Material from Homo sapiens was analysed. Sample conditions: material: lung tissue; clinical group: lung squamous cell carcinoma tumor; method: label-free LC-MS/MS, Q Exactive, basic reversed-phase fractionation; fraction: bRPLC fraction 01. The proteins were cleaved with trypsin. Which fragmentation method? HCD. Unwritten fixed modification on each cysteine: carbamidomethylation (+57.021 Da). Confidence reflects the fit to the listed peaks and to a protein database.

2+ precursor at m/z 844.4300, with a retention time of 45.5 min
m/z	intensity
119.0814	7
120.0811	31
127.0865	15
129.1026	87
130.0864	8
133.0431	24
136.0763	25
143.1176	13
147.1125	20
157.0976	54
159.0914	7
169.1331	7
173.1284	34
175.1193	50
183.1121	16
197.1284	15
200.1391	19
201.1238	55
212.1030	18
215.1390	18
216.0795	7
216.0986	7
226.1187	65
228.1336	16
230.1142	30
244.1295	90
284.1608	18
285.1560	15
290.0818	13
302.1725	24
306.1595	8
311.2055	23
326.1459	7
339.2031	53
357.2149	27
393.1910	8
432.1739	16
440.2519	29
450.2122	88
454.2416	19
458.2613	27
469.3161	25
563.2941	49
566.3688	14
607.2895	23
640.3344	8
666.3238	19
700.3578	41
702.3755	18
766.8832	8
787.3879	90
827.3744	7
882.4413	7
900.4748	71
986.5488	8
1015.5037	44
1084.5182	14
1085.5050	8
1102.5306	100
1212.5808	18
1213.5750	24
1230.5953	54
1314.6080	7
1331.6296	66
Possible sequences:
1. (carb)-LSLTQSDISHIGSMR 90%
Monoisotopic mass: 1686.8359 Da | Precursor error: +5.6 ppm | Species: Homo sapiens | Order not fixed by the main ion series: none
Peak labels:
119.0814	7	none
120.0811	31	none
127.0865	15	none
129.1026	87	a1
130.0864	8	none
133.0431	24	none
136.0763	25	none
143.1176	13	none
147.1125	20	none
157.0976	54	b1
159.0914	7	none
169.1331	7	none
173.1284	34	int(SL-28)
175.1193	50	y1
183.1121	16	int(SL-18)
197.1284	15	int(LT-18)
200.1391	19	none
201.1238	55	int(SL)
212.1030	18	int(TQ-18)
215.1390	18	int(LT)
216.0795	7	none
216.0986	7	int(QS)
226.1187	65	b2-18
228.1336	16	none
230.1142	30	int(TQ)
244.1295	90	b2
284.1608	18	int(SLT-18)
285.1560	15	none
290.0818	13	none
302.1725	24	int(SLT)
306.1595	8	y2
311.2055	23	none
326.1459	7	none
339.2031	53	b3-18
357.2149	27	b3
393.1910	8	y3
432.1739	16	int(TQSD)
440.2519	29	b4-18
450.2122	88	y4
454.2416	19	none
458.2613	27	b4
469.3161	25	none
563.2941	49	y5
566.3688	14	none
607.2895	23	y11-17^2
640.3344	8	none
666.3238	19	y12^2
700.3578	41	y6
702.3755	18	none
766.8832	8	none
787.3879	90	y7
827.3744	7	none
882.4413	7	none
900.4748	71	y8
986.5488	8	none
1015.5037	44	y9
1084.5182	14	y10-18
1085.5050	8	y10-17
1102.5306	100	y10
1212.5808	18	y11-18
1213.5750	24	y11-17
1230.5953	54	y11
1314.6080	7	y12-17
1331.6296	66	y12